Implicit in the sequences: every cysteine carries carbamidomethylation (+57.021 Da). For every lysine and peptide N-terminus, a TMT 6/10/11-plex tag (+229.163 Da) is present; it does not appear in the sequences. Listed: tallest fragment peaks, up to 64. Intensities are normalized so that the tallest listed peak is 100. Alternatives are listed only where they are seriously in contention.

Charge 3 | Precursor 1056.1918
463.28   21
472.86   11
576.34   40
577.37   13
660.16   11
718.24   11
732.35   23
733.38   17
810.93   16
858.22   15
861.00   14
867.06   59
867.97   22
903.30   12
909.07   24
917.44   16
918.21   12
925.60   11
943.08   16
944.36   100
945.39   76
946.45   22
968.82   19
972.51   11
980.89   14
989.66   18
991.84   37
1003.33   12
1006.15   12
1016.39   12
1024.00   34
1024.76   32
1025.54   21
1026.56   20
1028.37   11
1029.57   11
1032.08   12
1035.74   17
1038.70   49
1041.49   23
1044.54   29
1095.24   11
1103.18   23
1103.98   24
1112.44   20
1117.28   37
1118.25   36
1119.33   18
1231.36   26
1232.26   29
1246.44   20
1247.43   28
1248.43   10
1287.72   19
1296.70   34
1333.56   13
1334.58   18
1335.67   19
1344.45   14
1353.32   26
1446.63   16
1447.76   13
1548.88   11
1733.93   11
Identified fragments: 463.28 -> y2 +SK; 576.34 -> y3 +L; 732.35 -> y5 +GV; 944.36 -> y7 +PD; 472.86 -> y7++; 1333.56 -> y11; 861.00 -> y15++; 968.82 -> y17++ +SQ; 660.16 -> b4; 903.30 -> b6 +EN; 1117.28 -> b8 +TL; 1231.36 -> b9 +N; 1446.63 -> b11 +SQ; 867.06 -> b14++ +TNA; 917.44 -> b15++ +T; 989.66 -> b17++ +SG; 1041.49 -> y8-NH3; 1246.44 -> y10 or b22++; 577.37 -> y3 13C; 945.39 -> y7 13C; 1447.76 -> b11 13C
Plausible peptides:
#1 VDSEENTLNSQTNATSGMNPDGVLSK (0.90)
Molecular formula: C124[13C]8H218N34[15N]2O51S
Share of listed intensity explained: 41%
Backbone bonds with an ion: 12 of 25
Protein: Disks large-associated protein 5 (DLGAP5, Q15398)
Protein positions: 264-289
Order taken from the database: V1-E4, E5-N6, T7-L8, S10-Q11, T12-A14, S16-G17, M18-N19, P20-D21, G22-V23, S25-K26

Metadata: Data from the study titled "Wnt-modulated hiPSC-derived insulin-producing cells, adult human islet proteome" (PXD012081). The analysed material came from Homo sapiens. Recorded for this sample: run type: fraction series; material: hiPSC-derived pancreatic endocrine cells and adult pancreatic islets (mixed in TMT pool); extract: basic pH reversed-phase peptide fraction. Proteolytic enzyme: trypsin. Acquired on Orbitrap Fusion with CID. Fragment tolerance: 0.5 m/z.